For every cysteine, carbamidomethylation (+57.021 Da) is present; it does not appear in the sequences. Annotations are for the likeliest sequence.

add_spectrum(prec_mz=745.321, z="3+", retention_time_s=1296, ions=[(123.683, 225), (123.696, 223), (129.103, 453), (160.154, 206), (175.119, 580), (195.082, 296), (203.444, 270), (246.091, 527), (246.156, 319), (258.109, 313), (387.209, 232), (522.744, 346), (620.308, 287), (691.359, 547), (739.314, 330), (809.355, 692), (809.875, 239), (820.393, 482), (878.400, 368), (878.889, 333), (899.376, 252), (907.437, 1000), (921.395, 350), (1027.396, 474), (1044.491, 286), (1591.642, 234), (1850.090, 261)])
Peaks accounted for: y1 175.119, y6 691.359, y7 820.393, y8 907.437, y9 1044.491, y9^2 522.744, y14^2 809.355, y16^2 921.395, b2 246.091, b9 1027.396, precursor-H2O^3 739.314
Proposed peptides:
- MNFSHGSHEYHSETMANVR - 0.99
PTMs: none
Chemical formula: C93H136N30O31S2
Calculated monoisotopic mass: 2232.9429 Da
Neutral mass: 2232.941 Da

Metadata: Digestion enzyme: trypsin. Data acquired on Q Exactive HF.